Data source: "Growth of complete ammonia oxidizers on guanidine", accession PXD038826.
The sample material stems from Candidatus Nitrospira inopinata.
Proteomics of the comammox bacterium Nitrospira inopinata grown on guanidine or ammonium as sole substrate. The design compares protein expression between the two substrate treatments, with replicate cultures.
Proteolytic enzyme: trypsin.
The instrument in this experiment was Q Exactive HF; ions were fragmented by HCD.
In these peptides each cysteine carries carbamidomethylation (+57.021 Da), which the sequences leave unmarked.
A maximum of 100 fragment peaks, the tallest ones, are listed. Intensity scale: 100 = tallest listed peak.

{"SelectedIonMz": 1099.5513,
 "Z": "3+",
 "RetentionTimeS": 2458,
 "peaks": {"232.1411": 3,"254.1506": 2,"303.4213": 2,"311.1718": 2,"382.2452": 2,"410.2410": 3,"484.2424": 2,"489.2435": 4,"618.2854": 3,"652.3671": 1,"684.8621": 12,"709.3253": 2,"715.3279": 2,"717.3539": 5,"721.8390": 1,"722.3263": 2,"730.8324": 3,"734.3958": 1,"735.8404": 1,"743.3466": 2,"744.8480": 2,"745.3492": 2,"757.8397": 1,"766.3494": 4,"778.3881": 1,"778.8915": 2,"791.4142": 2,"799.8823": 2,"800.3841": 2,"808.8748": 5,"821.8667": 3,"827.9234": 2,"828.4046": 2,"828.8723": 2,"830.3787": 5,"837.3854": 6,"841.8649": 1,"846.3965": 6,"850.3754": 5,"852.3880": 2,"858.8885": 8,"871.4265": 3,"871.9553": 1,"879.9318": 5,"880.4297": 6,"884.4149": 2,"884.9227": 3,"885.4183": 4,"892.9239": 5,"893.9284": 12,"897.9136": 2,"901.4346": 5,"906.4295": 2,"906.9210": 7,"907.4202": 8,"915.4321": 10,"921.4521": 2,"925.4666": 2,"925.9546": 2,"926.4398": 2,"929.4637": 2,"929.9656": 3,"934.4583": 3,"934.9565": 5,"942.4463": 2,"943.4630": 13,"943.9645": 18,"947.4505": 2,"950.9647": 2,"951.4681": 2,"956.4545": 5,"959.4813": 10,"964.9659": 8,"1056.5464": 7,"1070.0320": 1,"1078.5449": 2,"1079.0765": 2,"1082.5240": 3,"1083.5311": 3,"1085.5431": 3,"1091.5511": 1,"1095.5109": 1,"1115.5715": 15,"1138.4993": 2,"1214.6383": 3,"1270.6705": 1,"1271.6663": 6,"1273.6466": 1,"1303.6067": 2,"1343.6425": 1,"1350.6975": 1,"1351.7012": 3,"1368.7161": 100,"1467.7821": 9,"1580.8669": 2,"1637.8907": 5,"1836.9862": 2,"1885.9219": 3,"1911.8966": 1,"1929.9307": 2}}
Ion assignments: none made
Proposed peptide: unidentified